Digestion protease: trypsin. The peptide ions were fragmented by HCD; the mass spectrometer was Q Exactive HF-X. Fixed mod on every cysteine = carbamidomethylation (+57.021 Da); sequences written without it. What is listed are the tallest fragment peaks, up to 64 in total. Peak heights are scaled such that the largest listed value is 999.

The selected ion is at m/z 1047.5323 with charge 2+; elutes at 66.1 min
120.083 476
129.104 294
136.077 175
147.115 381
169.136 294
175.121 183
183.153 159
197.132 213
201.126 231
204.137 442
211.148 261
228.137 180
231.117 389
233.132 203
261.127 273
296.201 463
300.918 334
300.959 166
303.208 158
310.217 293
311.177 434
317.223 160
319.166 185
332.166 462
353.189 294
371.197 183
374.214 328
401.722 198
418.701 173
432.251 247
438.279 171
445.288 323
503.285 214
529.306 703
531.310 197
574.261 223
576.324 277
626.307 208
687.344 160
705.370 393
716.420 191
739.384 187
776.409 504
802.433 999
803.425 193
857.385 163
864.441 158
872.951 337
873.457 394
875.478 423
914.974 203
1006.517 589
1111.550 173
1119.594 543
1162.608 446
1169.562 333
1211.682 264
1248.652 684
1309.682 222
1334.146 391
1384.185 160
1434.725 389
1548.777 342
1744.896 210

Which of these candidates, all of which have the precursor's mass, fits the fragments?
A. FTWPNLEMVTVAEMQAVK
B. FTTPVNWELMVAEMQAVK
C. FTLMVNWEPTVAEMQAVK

B. Matched b and y ions: 6 for A, 13 for B and 6 for C.

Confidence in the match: 90%
Peaks accounted for:
* 120.083 = imm. F
* 129.104 = y1-H2O
* 147.115 = y1
* 231.117 = b2-H2O
* 311.177 = PVN internal
* 317.223 = y3
* 332.166 = b3-H2O
* 445.288 = y4
* 576.324 = y5
* 705.370 = y6
* 739.384 = PVNWEL internal
* 776.409 = y7
* 864.441 = y15-NH3++
* 872.951 = y15++
* 873.457 = y15++ 13C
* 875.478 = y8
* 914.974 = y16-NH3++
* 1006.517 = y9
* 1119.594 = y10
* 1248.652 = y11
* 1434.725 = y12
* 1548.777 = y13
* 1744.896 = y15